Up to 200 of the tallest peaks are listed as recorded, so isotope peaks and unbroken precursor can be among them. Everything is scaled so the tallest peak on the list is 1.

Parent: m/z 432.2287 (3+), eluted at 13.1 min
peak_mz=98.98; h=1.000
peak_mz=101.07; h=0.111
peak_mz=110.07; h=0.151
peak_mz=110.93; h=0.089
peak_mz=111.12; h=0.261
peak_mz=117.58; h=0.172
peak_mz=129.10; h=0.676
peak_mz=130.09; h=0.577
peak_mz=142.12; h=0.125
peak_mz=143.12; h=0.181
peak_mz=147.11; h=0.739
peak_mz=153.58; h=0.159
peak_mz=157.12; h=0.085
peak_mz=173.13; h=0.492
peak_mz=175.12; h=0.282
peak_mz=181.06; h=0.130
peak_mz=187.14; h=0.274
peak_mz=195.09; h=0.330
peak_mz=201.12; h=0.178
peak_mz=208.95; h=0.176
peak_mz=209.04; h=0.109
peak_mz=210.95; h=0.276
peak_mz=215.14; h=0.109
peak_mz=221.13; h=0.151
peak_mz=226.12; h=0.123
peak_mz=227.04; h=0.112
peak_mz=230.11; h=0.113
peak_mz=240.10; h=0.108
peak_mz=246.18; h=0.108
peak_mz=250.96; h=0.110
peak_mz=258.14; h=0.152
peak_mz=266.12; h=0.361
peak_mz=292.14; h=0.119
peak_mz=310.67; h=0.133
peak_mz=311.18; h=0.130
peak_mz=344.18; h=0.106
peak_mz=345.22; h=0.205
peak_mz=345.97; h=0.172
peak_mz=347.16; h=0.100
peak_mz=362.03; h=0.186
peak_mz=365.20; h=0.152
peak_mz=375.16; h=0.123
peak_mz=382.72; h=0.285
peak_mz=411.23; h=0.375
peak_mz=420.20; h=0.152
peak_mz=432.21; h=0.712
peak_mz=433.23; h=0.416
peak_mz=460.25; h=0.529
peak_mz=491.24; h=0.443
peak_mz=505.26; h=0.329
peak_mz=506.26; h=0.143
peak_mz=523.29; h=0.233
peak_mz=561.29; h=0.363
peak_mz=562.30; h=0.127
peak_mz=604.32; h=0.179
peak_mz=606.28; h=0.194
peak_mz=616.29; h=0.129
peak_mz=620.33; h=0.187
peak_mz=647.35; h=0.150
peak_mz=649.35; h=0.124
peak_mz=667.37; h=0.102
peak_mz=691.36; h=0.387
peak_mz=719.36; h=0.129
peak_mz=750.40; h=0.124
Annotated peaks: [(101.07, "immonium Q"), (110.07, "immonium H"), (129.10, "y1-H2O"), (130.09, "y1-NH3"), (147.11, "y1"), (195.09, "b2"), (226.12, "int APG"), (258.14, "y2-H2O"), (266.12, "b3"), (344.18, "y6-H2O^2+"), (420.20, "b5"), (491.24, "b6"), (505.26, "y4"), (506.26, "y4 isotope")]
Best hit: GHAPGAVTVTQEK
Confidence: firm
Modified residues: none
Error: -2.7 ppm
Cleavages seen: 6 of 12
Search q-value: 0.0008
Protein: NFACT RNA-binding domain-containing protein (NITMOv2_3667, A0A0K2GGU2)
Measured neutral mass: 1293.664 Da

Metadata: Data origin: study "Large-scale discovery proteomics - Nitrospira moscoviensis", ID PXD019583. Sample organism: Nitrospira moscoviensis. The sample: run type: fraction series; strain: M-1; genome: NZ_CP011801.1; material: cells; medium: NOB mineral salts medium with nitrite; setting: membrane bioreactor, steady state; extract: soluble protein fraction, high pH reversed-phase fractionated; fraction: high pH fraction 2. Digest: trypsin. Source instrument: Q Exactive.